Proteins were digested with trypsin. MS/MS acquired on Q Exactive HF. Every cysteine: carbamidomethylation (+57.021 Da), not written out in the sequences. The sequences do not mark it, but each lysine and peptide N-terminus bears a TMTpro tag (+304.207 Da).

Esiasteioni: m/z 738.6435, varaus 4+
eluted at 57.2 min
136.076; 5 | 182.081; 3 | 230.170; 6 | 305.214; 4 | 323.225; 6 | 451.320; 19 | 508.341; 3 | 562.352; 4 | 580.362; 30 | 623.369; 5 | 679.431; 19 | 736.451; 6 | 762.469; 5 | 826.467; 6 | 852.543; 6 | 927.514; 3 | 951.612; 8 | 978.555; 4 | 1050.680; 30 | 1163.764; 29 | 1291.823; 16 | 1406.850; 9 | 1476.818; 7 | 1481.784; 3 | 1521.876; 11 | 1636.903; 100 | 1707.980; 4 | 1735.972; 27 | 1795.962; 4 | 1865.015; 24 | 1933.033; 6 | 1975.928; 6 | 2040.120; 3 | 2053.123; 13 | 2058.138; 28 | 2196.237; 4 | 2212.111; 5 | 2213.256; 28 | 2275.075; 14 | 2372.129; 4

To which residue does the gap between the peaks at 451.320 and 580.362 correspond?
A gap of 129.042 fits glutamate (E), residue mass 129.043.

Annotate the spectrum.
451.320 y1 +K, 580.362 y2 +E, 679.431 y3 +V, 826.467 y4 +M[Oxidation], 927.514 y5 +T, 852.543 b2 +KD, 951.612 b3 +V, 1050.680 b4 +V, 1163.764 b5 +I, 1291.823 b6 +Q, 1406.850 b7 +D, 1521.876 b8 +D, 1636.903 b9 +D, 1735.972 b10 +V, 1865.015 b11 +E, 562.352 y2-H2O, 762.469 y4-CH4SO, 1707.980 a10, 305.214 intact tag

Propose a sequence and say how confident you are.
KDVVIQDDDVECTM[Oxidation]VEK
P(correct): 0.99

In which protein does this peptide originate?
Protein kinase C alpha type (Prkca, P05696), residues 372 to 388 (not unique: other genes encoding it, 2).

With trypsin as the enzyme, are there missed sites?
1, C-terminal to K1.